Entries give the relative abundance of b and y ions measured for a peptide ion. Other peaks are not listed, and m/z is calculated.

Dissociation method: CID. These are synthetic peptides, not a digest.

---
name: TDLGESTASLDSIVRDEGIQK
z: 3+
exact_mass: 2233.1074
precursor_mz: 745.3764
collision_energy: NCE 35
MZ: [217.082, 275.171, 287.663, 330.166, 345.177, 387.187, 388.255, 423.227, 445.277, 516.230, 529.304, 572.820, 574.320, 603.262, 630.333, 686.875, 689.346, 704.310, 730.391, 765.910, 773.391, 775.347, 816.434, 830.905, 845.448, 859.950, 862.379, 895.426, 923.937, 924.471, 944.516, 952.982, 975.463, 980.479, 1009.524, 1044.508, 1057.600, 1067.037, 1090.490, 1144.632, 1177.522, 1259.659, 1290.606, 1372.743, 1631.860]
ab: [2, 1, 1, 3, 1, 2, 1, 1, 1, 7, 1, 3, 3, 3, 4, 4, 2, 4, 15, 22, 1, 2, 25, 2, 1, 65, 2, 1, 1, 26, 5, 100, 1, 1, 53, 1, 1, 2, 1, 1, 1, 1, 1, 1, 1]
ann: ["b2", "y2", "y5²⁺", "b3", "y6²⁺", "b4", "y3", "y7²⁺", "y4", "b5", "y9²⁺", "y10²⁺", "y5", "b6", "y11²⁺", "y12²⁺", "y6", "b7", "y13²⁺", "y14²⁺", "b15²⁺", "b8", "y15²⁺", "b16²⁺", "y7", "y16²⁺", "b9", "b17²⁺", "b18²⁺", "y17²⁺", "y8", "y18²⁺", "b10", "b19²⁺", "y19²⁺", "b20²⁺", "y9", "y20²⁺", "b11", "y10", "b12", "y11", "b13", "y12", "y15"]

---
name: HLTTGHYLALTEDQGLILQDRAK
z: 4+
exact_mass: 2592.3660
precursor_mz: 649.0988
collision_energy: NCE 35
MZ: [187.629, 206.450, 216.447, 218.150, 227.126, 244.145, 245.143, 251.150, 308.496, 309.172, 319.534, 324.167, 332.175, 338.542, 352.198, 365.714, 374.251, 381.228, 403.552, 405.698, 422.256, 446.566, 453.246, 462.240, 462.584, 478.798, 484.909, 489.278, 496.267, 497.759, 507.309, 510.267, 546.602, 554.301, 557.641, 571.338, 584.297, 595.335, 604.825, 617.337, 621.992, 628.852, 649.690, 659.686, 669.346, 693.373, 695.376, 702.372, 714.383, 726.859, 730.421, 740.715, 743.897, 748.066, 790.889, 792.748, 800.439, 810.389, 816.427, 819.443, 835.957, 843.505, 875.942, 892.499, 923.473, 932.484, 956.589, 974.031, 989.026, 994.510, 1013.610, 1042.560, 1107.595, 1121.595, 1141.669, 1172.119, 1228.661, 1256.696, 1337.685, 1486.786]
ab: [1, 1, 1, 1, 2, 3, 2, 11, 1, 1, 1, 24, 1, 1, 2, 3, 10, 3, 5, 64, 3, 1, 12, 22, 22, 6, 4, 10, 3, 55, 6, 11, 6, 13, 3, 23, 11, 16, 17, 27, 86, 15, 1, 4, 4, 19, 7, 6, 6, 15, 13, 5, 72, 2, 4, 8, 66, 13, 12, 41, 100, 11, 17, 53, 8, 7, 3, 31, 3, 3, 2, 2, 1, 2, 3, 1, 1, 1, 1, 1]
ann: ["y3²⁺", "y5³⁺", "b6³⁺", "y2", "b4²⁺", "y6³⁺", "y4²⁺", "b2", "b8³⁺", "y5²⁺", "y8³⁺", "b6²⁺", "b9³⁺", "y9³⁺", "b3", "y6²⁺", "y3", "y10³⁺", "b11³⁺", "b7²⁺", "y7²⁺", "b12³⁺", "b4", "b8²⁺", "y12³⁺", "y8²⁺", "b13³⁺", "y4", "y13³⁺", "b9²⁺", "y9²⁺", "b5", "b15³⁺", "b10²⁺", "y15³⁺", "y10²⁺", "b16³⁺", "y16³⁺", "b11²⁺", "y5", "b17³⁺", "y11²⁺", "y17³⁺", "b18³⁺", "b12²⁺", "y12²⁺", "y18³⁺", "b19³⁺", "y19³⁺", "b13²⁺", "y6", "b20³⁺", "y13²⁺", "y20³⁺", "b14²⁺", "b21³⁺", "y14²⁺", "b7", "b22³⁺", "y22³⁺", "y15²⁺", "y7", "b16²⁺", "y16²⁺", "b8", "b17²⁺", "y8", "y17²⁺", "b18²⁺", "b9", "y9", "y18²⁺", "b10", "y20²⁺", "y10", "y21²⁺", "y22²⁺", "y11", "b12", "y13"]

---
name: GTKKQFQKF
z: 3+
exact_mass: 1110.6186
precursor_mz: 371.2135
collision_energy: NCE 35
MZ: [159.076, 166.086, 208.137, 272.166, 285.158, 287.171, 294.181, 345.700, 349.187, 409.730, 413.235, 415.266, 422.240, 473.777, 477.282, 527.806, 543.325, 569.308, 690.393, 697.367, 818.452, 825.462]
ab: [2, 18, 1, 1, 1, 100, 3, 2, 5, 1, 7, 3, 2, 35, 28, 2, 1, 3, 1, 1, 2, 1]
ann: ["b2", "y1", "b4²⁺", "b5²⁺", "y4²⁺", "b3", "y2", "b6²⁺", "y5²⁺", "b7²⁺", "y6²⁺", "b4", "y3", "b8²⁺", "y7²⁺", "y8²⁺", "b5", "y4", "b6", "y5", "b7", "y6"]

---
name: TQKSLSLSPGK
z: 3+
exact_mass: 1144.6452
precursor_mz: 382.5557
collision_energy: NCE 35
MZ: [147.113, 151.097, 194.613, 204.134, 223.124, 230.114, 251.155, 279.666, 294.671, 301.187, 323.182, 351.213, 358.208, 388.219, 394.729, 423.240, 445.241, 458.777, 500.277, 501.303, 522.806, 558.325, 588.335, 645.357, 701.419, 758.441, 788.451, 845.473]
ab: [19, 3, 15, 7, 1, 20, 16, 11, 29, 59, 18, 7, 10, 65, 2, 10, 8, 100, 19, 53, 53, 17, 39, 16, 1, 5, 1, 2]
ann: ["y1", "y3²⁺", "y4²⁺", "y2", "b4²⁺", "b2", "y5²⁺", "b5²⁺", "y6²⁺", "y3", "b6²⁺", "y7²⁺", "b3", "y4", "y8²⁺", "b8²⁺", "b4", "y9²⁺", "b10²⁺", "y5", "y10²⁺", "b5", "y6", "b6", "y7", "b7", "y8", "b8"]

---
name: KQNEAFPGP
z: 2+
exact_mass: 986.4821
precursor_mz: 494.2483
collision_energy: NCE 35
MZ: [173.092, 257.161, 270.145, 286.145, 359.680, 371.204, 408.206, 417.213, 500.246, 571.283, 617.293, 718.352, 731.336, 815.405, 859.394, 872.426]
ab: [5, 1, 66, 1, 2, 2, 4, 14, 1, 16, 2, 100, 2, 1, 2, 9]
ann: ["y2", "b2", "y3", "b5²⁺", "b6²⁺", "b3", "b7²⁺", "y4", "b4", "b5", "y6", "b6", "y7", "b7", "y8", "b8"]

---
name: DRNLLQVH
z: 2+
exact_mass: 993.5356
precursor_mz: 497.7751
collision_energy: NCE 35
MZ: [156.077, 250.135, 255.145, 272.135, 305.190, 306.677, 362.211, 370.706, 383.204, 386.178, 420.240, 440.262, 499.262, 609.372, 612.346, 723.415, 740.405, 839.473, 879.516]
ab: [38, 1, 17, 2, 1, 2, 3, 4, 7, 4, 2, 55, 1, 2, 21, 4, 43, 100, 1]
ann: ["y1", "b4²⁺", "y2", "b2", "y5²⁺", "b5²⁺", "y6²⁺", "b6²⁺", "y3", "b3", "b7²⁺", "y7²⁺", "b4", "y5", "b5", "y6", "b6", "b7", "y7"]

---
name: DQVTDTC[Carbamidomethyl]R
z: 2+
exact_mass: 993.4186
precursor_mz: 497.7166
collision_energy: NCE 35
MZ: [175.119, 244.093, 276.116, 335.150, 343.161, 376.174, 436.197, 440.203, 444.209, 551.224, 559.236, 652.272, 751.340, 820.314]
ab: [12, 34, 5, 1, 16, 4, 13, 8, 16, 11, 4, 100, 35, 3]
ann: ["y1", "b2", "y4²⁺", "y2", "b3", "y6²⁺", "y3", "y7²⁺", "b4", "y4", "b5", "y5", "y6", "b7"]